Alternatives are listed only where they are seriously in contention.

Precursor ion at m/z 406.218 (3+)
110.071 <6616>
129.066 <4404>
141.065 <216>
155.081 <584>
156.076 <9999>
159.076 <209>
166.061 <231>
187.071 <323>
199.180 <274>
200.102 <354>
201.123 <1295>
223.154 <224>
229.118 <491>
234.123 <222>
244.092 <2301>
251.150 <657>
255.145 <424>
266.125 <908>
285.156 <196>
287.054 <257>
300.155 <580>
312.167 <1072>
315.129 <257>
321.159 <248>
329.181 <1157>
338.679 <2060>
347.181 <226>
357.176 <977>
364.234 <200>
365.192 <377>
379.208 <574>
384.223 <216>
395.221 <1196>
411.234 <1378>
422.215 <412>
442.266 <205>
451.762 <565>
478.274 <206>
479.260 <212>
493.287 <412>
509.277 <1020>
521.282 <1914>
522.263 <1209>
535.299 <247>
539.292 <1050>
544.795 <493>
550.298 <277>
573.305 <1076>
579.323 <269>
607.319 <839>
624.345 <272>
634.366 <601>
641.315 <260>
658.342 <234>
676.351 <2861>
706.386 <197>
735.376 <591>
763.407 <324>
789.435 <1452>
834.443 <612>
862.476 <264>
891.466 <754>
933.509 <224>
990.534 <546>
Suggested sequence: AGADILHQVGVH
Match confidence: confident, 99%
PTMs: none
Formula: C53H85N17O16
Monoisotopic mass: 1215.6360 Da
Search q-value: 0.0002
Precursor neutral mass: 1215.632 Da
Cleavage: one end was not made by the enzyme
Fragment assignments: H immonium at 110.071 | b2 at 129.066 | y1 at 156.076 | internal AD-CO at 159.076 | internal AD at 187.071 | b3 at 200.102 | internal DI-CO at 201.123 | internal LH-CO at 223.154 | internal DI at 229.118 | internal GAD at 244.092 | internal LH at 251.150 | y2 at 255.145 | internal HQ at 266.125 | internal QVG at 285.156 | internal ADI at 300.155 | y3 at 312.167 | b4 at 315.129 | y6²⁺ at 338.679 | internal GADI at 357.176 | internal ILH at 364.234 | internal HQV at 365.192 | internal LHQ at 379.208 | internal QVGV at 384.223 | y7²⁺ at 395.221 | y4 at 411.234 | internal HQVG at 422.215 | y8²⁺ at 451.762 | internal LHQV at 478.274 | internal DILH at 479.260 | y9²⁺ at 509.277 | y5-NH3 at 522.263 | y5 at 539.292 | y10²⁺ at 544.795 | y11²⁺ at 573.305 | y6 at 676.351 | y7 at 789.435

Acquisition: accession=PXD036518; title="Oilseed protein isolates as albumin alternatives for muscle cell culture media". Conditions of this sample: organism: Brassica napus; material: rapeseed protein isolate; extract: alkaline extraction, acid precipitation, soluble at pH 7.2, ultrafiltration 3 kDa. Proteins were subjected to digestion with trypsin. Instrument and fragmentation method: Orbitrap Exploris 480, HCD.